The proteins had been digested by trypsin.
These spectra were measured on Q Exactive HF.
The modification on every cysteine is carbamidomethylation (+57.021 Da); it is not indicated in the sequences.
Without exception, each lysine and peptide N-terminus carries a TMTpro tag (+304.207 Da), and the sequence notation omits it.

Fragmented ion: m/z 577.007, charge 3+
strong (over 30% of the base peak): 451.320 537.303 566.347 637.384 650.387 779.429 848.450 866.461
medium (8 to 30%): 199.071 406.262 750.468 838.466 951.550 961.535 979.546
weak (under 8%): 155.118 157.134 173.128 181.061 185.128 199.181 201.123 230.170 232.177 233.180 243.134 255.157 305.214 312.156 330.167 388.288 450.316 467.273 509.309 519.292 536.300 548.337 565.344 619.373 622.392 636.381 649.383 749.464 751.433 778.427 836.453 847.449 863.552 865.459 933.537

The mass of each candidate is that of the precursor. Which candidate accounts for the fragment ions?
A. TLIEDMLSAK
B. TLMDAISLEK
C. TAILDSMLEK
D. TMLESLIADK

D
Matched b and y ions by option: 2 for A, 4 for B, 2 for C and 11 for D.

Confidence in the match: very strong
Annotation: int IA-CO (157.134); int SL-CO (173.128); int IA (185.128); int SL (201.123); int LE (243.134); whole tag (305.214); int LES-H2O (312.156); int LES (330.167); b1 (406.262); y1 (451.320); a2 (509.309); b2-H2O (519.292); b2 (537.303); y2-H2O (548.337); y2 (566.347); y3-H2O (619.373); a3 (622.392); y3 (637.384); b3 (650.387); y4 (750.468); a4 (751.433); b4 (779.429); a5 (838.466); b5-H2O (848.450); y5 (863.552); b5 (866.461); a6 (951.550); b6-H2O (961.535); b6 (979.546)